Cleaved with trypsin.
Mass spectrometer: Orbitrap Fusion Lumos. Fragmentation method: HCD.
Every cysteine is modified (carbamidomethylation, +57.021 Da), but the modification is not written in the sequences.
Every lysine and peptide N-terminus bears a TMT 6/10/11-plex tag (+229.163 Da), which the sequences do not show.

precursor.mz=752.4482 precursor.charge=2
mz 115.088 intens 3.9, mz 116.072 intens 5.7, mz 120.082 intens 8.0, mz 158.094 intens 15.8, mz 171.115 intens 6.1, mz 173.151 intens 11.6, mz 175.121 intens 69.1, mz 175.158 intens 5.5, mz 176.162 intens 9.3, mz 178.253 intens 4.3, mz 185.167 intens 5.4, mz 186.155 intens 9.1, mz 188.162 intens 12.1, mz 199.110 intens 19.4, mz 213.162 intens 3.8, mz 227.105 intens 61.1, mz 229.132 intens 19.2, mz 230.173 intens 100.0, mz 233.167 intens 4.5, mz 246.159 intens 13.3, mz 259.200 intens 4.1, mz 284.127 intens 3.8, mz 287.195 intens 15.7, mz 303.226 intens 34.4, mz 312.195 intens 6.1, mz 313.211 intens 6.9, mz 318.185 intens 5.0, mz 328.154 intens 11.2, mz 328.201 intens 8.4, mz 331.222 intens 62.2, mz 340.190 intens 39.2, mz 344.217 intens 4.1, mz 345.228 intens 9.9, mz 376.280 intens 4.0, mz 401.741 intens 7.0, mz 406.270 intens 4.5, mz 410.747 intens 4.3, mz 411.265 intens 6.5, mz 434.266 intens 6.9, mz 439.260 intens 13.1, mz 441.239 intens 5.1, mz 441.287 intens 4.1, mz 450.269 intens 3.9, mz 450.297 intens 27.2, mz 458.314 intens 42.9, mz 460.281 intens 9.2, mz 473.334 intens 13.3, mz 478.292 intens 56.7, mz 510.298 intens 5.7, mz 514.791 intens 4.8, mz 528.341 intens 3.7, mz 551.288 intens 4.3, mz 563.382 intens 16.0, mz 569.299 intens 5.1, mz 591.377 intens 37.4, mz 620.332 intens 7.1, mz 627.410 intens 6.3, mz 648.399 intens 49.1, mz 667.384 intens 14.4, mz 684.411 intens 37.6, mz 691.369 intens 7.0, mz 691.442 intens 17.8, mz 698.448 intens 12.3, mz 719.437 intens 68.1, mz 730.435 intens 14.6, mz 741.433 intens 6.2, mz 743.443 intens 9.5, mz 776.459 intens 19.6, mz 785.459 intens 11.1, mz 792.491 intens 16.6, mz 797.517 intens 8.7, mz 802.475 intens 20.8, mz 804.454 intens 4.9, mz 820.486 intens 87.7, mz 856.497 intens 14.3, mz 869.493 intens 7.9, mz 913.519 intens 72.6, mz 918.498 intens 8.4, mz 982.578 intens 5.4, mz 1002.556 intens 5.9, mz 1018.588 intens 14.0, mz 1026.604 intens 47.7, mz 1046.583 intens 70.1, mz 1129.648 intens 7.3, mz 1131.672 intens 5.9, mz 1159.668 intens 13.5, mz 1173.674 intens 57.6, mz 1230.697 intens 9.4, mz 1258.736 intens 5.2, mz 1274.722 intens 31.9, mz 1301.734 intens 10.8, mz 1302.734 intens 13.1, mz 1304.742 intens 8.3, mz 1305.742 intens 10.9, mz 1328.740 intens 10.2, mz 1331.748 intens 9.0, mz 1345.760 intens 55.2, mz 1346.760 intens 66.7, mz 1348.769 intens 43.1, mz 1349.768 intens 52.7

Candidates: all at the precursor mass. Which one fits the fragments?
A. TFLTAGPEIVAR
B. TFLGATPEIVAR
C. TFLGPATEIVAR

B, namely TFLGATPEIVAR.

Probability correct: 0.99
Annotated peaks: 175.121 [y1], 246.159 [y2], 345.228 [y3], 458.314 [y4], 684.411 [y6], 785.459 [y7], 856.497 [y8], 913.519 [y9], 1026.604 [y10], 1173.674 [y11], 331.222 [b1], 478.292 [b2], 591.377 [b3], 648.399 [b4], 719.437 [b5], 820.486 [b6], 1046.583 [b8], 1159.668 [b9], 1258.736 [b10], 158.094 [y1-NH3], 229.132 [y2-NH3], 328.201 [y3-NH3], 441.287 [y4-NH3], 667.384 [y6-NH3], 460.281 [b2-H2O], 802.475 [b6-H2O], 303.226 [a1], 450.297 [a2], 563.382 [a3], 691.442 [a5], 792.491 [a6], 1018.588 [a8], 1131.672 [a9], 743.443 [precursor-H2O++], 171.115 [internal LG], 185.167 [internal IV-CO], 199.110 [internal TP], 213.162 [internal IV], 227.105 [internal PE], 318.185 [internal FLG], 328.154 [internal TPE], 340.190 [internal PEI], 439.260 [internal PEIV], 441.239 [internal TPEI], 510.298 [internal PEIVA], 120.082 [imm F], 230.173 [cleaved tag]